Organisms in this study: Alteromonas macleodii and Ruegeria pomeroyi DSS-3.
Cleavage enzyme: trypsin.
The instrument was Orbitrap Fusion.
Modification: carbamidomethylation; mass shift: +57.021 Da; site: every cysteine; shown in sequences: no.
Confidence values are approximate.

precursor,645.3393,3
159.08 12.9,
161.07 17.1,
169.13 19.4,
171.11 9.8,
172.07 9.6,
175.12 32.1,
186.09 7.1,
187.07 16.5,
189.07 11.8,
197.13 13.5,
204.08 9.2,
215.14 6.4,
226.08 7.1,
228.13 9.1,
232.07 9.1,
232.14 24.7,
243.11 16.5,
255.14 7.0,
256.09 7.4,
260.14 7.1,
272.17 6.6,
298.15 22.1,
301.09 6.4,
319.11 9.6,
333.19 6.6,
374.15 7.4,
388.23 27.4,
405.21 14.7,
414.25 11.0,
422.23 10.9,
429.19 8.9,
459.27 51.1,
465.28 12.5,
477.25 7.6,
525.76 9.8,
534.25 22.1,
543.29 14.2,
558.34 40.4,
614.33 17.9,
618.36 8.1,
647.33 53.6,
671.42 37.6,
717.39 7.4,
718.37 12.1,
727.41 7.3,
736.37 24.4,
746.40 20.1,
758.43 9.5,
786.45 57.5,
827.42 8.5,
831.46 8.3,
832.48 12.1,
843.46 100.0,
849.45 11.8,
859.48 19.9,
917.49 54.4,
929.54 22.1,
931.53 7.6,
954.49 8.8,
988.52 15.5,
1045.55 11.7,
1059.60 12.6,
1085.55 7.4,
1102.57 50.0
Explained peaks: {"y1 +R": 175.12, "y3 +TE": 405.21, "y4 +E": 534.25, "y5 +I": 647.33, "y6 +V": 746.40, "y7 +P": 843.46, "y7++": 422.23, "y9 +NQ": 1085.55, "y9++": 543.29, "b2 +MK": 260.14, "b6": 736.37, "b7 +I": 849.45, "y8-NH3": 954.49, "y8-H2O++": 477.25}
Peptide call: MKFDTIINQPVIETER [confident]
Chemical formula: C85H140N22O27S | Theoretical neutral mass: 1932.9979 Da | Mass error: -0.9 ppm | Bonds covered: 9 of 15 | Protein match: Acetyltransferase, GNAT family (SPO1987, Q5LRY3) | Position in protein: 1-16 | Taxon: Ruegeria pomeroyi | Measured neutral mass: 1932.996 Da | Stretches of unproven order: M1-K2, F3-I6, N8-Q9, T14-E15
Probably co-isolated: GMGGAMDLVAGVGR, charge 2, m/z 645.82; its peaks: b2 189.07, y2 232.14, b5 374.15, y4 388.23, y5 459.27, y6 558.34, y7 671.42, y8 786.45, y9 917.49, y10 988.52, y11 1045.55, y12 1102.57